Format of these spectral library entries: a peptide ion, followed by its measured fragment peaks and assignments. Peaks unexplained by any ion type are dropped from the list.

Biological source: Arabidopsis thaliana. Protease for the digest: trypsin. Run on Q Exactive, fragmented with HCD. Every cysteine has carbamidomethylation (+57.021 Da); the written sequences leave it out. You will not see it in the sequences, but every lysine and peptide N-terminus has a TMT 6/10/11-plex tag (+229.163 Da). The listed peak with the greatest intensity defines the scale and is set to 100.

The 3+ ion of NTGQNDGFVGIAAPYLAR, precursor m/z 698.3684
moz:120.080 | ab:82 | annotation:immonium F
moz:136.075 | ab:23 | annotation:immonium Y
moz:175.119 | ab:14 | annotation:y(1)
moz:230.169 | ab:100 | annotation:intact tag
moz:287.134 | ab:15 | annotation:TGQ internal
moz:502.281 | ab:11 | annotation:b(3)
moz:619.352 | ab:20 | annotation:y(5)
moz:630.339 | ab:16 | annotation:b(4)
moz:690.394 | ab:12 | annotation:y(6)
moz:761.430 | ab:21 | annotation:y(7)
moz:859.413 | ab:12 | annotation:b(6)
moz:916.426 | ab:35 | annotation:b(7)
moz:931.534 | ab:31 | annotation:y(9)
moz:1063.500 | ab:15 | annotation:b(8)
Posterior probability: 0.99

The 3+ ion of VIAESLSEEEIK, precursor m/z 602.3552
moz:230.174 | ab:100 | annotation:intact tag
moz:376.281 | ab:95 | annotation:y(1)
moz:489.370 | ab:29 | annotation:y(2)
moz:513.370 | ab:20 | annotation:b(3)
moz:618.412 | ab:15 | annotation:y(3)
moz:642.416 | ab:29 | annotation:b(4)
moz:711.433 | ab:20 | annotation:b(5)-H2O
moz:729.446 | ab:41 | annotation:b(5)
moz:747.460 | ab:15 | annotation:y(4)
Posterior probability: 0.99

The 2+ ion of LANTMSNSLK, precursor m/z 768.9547
moz:230.174 | ab:100 | annotation:intact tag
moz:315.265 | ab:21 | annotation:a(1)
moz:343.259 | ab:29 | annotation:b(1)
moz:376.280 | ab:43 | annotation:y(1)
moz:414.298 | ab:21 | annotation:b(2)
moz:489.373 | ab:8 | annotation:y(2)
moz:528.341 | ab:11 | annotation:b(3)
moz:576.402 | ab:9 | annotation:y(3)
moz:629.393 | ab:13 | annotation:b(4)
moz:732.440 | ab:7 | annotation:a(5)
moz:760.449 | ab:25 | annotation:b(5)
moz:761.443 | ab:8 | annotation:b(5) 13C
moz:777.483 | ab:19 | annotation:y(5)
moz:847.467 | ab:8 | annotation:b(6)
moz:908.524 | ab:10 | annotation:y(6)
moz:1009.574 | ab:9 | annotation:y(7)
moz:1123.627 | ab:7 | annotation:y(8)
moz:1194.658 | ab:9 | annotation:y(9)
moz:1195.681 | ab:9 | annotation:y(9) 13C
Posterior probability: 0.99

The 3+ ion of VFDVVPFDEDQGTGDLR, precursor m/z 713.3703
moz:120.083 | ab:32 | annotation:immonium F
moz:175.121 | ab:17 | annotation:y(1)
moz:217.136 | ab:24 | annotation:PF-CO internal
moz:230.173 | ab:32 | annotation:intact tag
moz:245.133 | ab:10 | annotation:PF internal
moz:288.207 | ab:51 | annotation:y(2)
moz:329.246 | ab:7 | annotation:b(1)
moz:360.160 | ab:16 | annotation:PFD internal
moz:476.313 | ab:6 | annotation:b(2)
moz:591.343 | ab:100 | annotation:b(3)
moz:618.330 | ab:12 | annotation:y(6)
moz:662.425 | ab:7 | annotation:a(4)
moz:690.413 | ab:54 | annotation:b(4)
moz:746.390 | ab:15 | annotation:y(7)
moz:789.484 | ab:24 | annotation:b(5)
moz:861.426 | ab:7 | annotation:y(8)
moz:862.430 | ab:7 | annotation:y(8) 13C
moz:990.473 | ab:6 | annotation:y(9)
moz:1105.483 | ab:8 | annotation:y(10)
Posterior probability: 0.99

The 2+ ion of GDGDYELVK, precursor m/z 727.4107
moz:136.078 | ab:8 | annotation:immonium Y
moz:230.174 | ab:100 | annotation:intact tag
moz:287.196 | ab:9 | annotation:b(1)
moz:376.283 | ab:56 | annotation:y(1)
moz:402.226 | ab:31 | annotation:b(2)
moz:475.353 | ab:12 | annotation:y(2)
moz:574.276 | ab:63 | annotation:b(4)
moz:588.435 | ab:18 | annotation:y(3)
moz:699.467 | ab:10 | annotation:y(4)-H2O
moz:718.405 | ab:11 | annotation:precursor-H2O^2
moz:737.342 | ab:10 | annotation:b(5)
moz:838.394 | ab:11 | annotation:a(6)
moz:866.386 | ab:43 | annotation:b(6)
moz:880.558 | ab:22 | annotation:y(5)
moz:979.468 | ab:35 | annotation:b(7)
moz:1052.598 | ab:16 | annotation:y(7)
moz:1078.547 | ab:21 | annotation:b(8)
Posterior probability: 0.99